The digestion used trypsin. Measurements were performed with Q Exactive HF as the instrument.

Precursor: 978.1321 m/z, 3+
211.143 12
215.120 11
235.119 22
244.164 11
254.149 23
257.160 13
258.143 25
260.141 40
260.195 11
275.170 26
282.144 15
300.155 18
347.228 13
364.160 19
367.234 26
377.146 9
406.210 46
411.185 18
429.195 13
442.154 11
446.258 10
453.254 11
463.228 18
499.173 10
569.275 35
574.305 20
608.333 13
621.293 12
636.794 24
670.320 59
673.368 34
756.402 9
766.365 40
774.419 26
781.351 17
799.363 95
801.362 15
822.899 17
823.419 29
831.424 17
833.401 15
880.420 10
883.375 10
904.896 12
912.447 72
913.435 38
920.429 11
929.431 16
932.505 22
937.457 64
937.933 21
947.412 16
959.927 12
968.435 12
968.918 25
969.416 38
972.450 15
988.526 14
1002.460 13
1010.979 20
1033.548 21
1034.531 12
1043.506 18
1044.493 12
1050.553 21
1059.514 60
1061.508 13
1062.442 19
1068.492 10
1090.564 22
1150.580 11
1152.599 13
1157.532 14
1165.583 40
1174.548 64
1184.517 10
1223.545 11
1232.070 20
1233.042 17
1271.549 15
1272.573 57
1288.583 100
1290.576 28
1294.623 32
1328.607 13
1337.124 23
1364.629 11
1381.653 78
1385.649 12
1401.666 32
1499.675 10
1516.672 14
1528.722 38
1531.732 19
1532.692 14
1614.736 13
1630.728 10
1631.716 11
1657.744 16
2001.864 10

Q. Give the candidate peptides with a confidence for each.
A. MKPLPHEVTGPDNDLNDFIETYMQK [very high, 99%]

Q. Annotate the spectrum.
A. 211.143: internal PL | 235.119: internal PH | 257.160: y2-18 | 258.143: y2-17 | 260.141: b2 | 275.170: y2 | 364.160: internal PHE | 377.146: internal NDF | 406.210: y3 | 442.154: internal PDND | 453.254: b4-17 | 463.228: internal PHEV | 569.275: y4 | 621.293: internal PHEVTG | 670.320: y5 | 673.368: internal PLPHEV | 766.365: b14(2+) | 781.351: y6-18 | 799.363: y6 | 822.899: b15(2+) | 912.447: y7 | 932.505: b8 | 972.450: parent-17(3+) | 1002.460: b18-17(2+) | 1010.979: b18(2+) | 1033.548: b9 | 1059.514: y8 | 1090.564: b10 | 1157.532: y9-17 | 1174.548: y9 | 1223.545: y21-17(2+) | 1232.070: y21(2+) | 1271.549: y10-17 | 1288.583: y10 | 1328.607: y23-17(2+) | 1337.124: y23(2+) | 1401.666: y11 | 1499.675: y12-17 | 1516.672: y12 | 1531.732: b14 | 1630.728: y13

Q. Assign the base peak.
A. Identity of m/z 1288.583: y10 - the last 10 residues (NDFIETYMQK), charge 1+.

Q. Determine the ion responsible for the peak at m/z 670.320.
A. What appears at m/z 670.320 is y5, namely the last 5 residues (TYMQK), charge 1+.